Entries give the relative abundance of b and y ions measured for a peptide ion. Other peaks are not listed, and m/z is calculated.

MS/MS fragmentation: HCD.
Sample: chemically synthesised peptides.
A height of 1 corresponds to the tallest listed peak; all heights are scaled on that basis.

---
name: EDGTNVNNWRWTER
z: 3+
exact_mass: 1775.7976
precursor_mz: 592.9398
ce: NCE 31
mz_array: [175.1190,245.0768,304.1616,374.1985,405.2092,467.2381,524.2596,581.2811,591.2885,630.8152,687.8367,738.3605,766.8713,824.3848]
intensity_array: [0.110,0.050,0.010,0.050,0.020,0.110,0.170,1.000,0.070,0.710,0.840,0.130,0.570,0.140]
ion: ["y1","b2","y2","y5++","y3","y6++","y7++","y8++","y4","y9++","y10++","y11++","y12++","y13++"]

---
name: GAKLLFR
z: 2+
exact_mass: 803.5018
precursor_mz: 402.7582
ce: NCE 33
mz_array: [129.0659,175.1190,257.1608,322.1874,338.7289,370.2449,435.2714,548.3555,676.4504]
intensity_array: [0.070,0.640,0.040,0.150,0.110,0.110,0.580,1.000,0.200]
ion: ["b2","y1","b3","y2","y5++","b4","y3","y4","y5"]

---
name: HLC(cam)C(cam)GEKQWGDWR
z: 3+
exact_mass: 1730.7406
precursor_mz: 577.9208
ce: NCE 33
mz_array: [175.1190,251.1503,361.1983,411.1809,476.2252,488.2434,507.2182,533.2466,571.2115,628.2330,661.2908,686.2820,719.3260,741.3061,757.2756,797.8481,847.3846,885.3705,975.4796]
intensity_array: [0.140,0.280,1.000,0.030,0.030,0.030,0.130,0.230,0.030,0.040,0.030,0.090,0.480,0.190,0.230,0.100,0.180,0.110,0.040]
ion: ["y1","b2","y2","b3","y3","y7++","b8++","y4","b4","b5","y10++","b11++","y5","y11++","b6","y12++","y6","b7","y7"]

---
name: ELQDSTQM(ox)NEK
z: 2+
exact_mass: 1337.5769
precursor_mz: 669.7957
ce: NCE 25
mz_array: [147.1128,243.1339,276.1554,371.1925,383.6736,390.1983,427.1896,484.7031,486.2195,537.2337,548.7324,573.2515,605.2744,665.2923,674.2991,766.3400,802.3577,853.3720,949.3931,968.3989,1096.4575,1192.4786]
intensity_array: [0.110,0.180,0.080,0.160,0.020,0.180,0.020,0.010,0.070,0.300,0.660,0.040,0.090,0.310,0.020,0.410,0.010,0.490,0.020,1.000,0.330,0.020]
ion: ["y1","b2","y2","b3","y6++","y3","y7++","y8++","b4","y4","y9++","b5","y10++","y5","b6","y6","b7","y7","b8","y8","y9","b10"]

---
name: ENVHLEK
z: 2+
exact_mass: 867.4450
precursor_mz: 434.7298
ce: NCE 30
mz_array: [147.1128,244.0928,263.6528,276.1554,297.1557,313.1870,370.2085,389.2395,480.2201,526.2984,593.3042,625.3668,722.3468,739.4097]
intensity_array: [0.780,0.340,0.190,0.310,0.150,0.090,0.170,0.680,0.170,1.000,0.140,0.340,0.200,0.170]
ion: ["y1","b2","y4++","y2","b5++","y5++","y6++","y3","b4","y4","b5","y5","b6","y6"]

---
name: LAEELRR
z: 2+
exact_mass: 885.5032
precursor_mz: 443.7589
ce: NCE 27
mz_array: [175.1190,185.1284,287.1770,314.1711,331.2201,351.6983,387.2169,443.2137,573.3467,702.3893,712.3988,773.4265]
intensity_array: [1.000,0.760,0.780,0.150,0.080,0.470,0.750,0.390,0.140,0.260,0.610,0.180]
ion: ["y1","b2","y4++","b3","y2","y5++","y6++","b4","y4","y5","b6","y6"]

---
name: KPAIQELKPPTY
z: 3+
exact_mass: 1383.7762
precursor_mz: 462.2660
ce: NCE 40
mz_array: [182.0812,226.1550,269.6710,283.1288,297.1921,380.1816,410.2762,477.2344,503.3082,538.3348,602.3585,605.3293,667.3774,718.4134,780.4614,908.5564]
intensity_array: [0.818,0.295,0.011,0.125,0.364,0.227,0.511,1.000,0.159,0.148,0.011,0.159,0.193,0.023,0.273,0.057]
ion: ["y1","b2","b5++","y2","b3","y3","b4","y4","b9++","b5","b11++","y5","b6","y6","b7","b8"]

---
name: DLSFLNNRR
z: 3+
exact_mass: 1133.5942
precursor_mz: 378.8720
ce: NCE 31
mz_array: [175.1190,229.1183,280.1566,336.6986,410.2328,453.7488,559.3059]
intensity_array: [0.220,0.060,0.030,0.130,0.200,1.000,0.030]
ion: ["y1","b2","y4++","y5++","y6++","y7++","y4"]